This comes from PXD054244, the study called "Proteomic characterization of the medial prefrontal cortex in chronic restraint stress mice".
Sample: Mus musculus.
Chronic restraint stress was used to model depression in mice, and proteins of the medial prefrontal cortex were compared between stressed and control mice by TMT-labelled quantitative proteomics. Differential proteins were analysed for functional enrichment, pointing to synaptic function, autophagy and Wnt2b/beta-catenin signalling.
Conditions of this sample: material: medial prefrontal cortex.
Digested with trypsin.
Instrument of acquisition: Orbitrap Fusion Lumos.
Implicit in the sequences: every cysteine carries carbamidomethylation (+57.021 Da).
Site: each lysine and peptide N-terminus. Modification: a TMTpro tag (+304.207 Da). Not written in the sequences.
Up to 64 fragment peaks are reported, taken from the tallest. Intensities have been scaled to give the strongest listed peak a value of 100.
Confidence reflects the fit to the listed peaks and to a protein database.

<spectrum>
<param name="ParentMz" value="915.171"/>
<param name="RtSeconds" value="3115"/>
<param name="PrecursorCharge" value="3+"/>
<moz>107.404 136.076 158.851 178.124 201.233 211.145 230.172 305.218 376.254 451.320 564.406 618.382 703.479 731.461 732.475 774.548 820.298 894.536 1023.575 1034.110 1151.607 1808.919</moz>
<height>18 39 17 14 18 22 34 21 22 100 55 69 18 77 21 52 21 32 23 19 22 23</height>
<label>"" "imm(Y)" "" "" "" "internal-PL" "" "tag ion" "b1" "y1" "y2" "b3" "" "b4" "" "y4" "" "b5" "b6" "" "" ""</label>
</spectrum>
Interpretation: AIEIYEQVGANTM(+15.99)DNPLLK
Conf.: 99%
Also possible: n/a
Mods: oxidation on M13; Formula: C109[13C]14H201N25[15N]4O38S; Calculated mass: 2742.4759 Da; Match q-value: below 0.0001; Source protein: Beta-soluble NSF attachment protein (Napb, P28663); Protein positions: 181-199; Organism: Mus musculus; Order not fixed by the main ion series: I2-E3, Q7-N15, P16-L17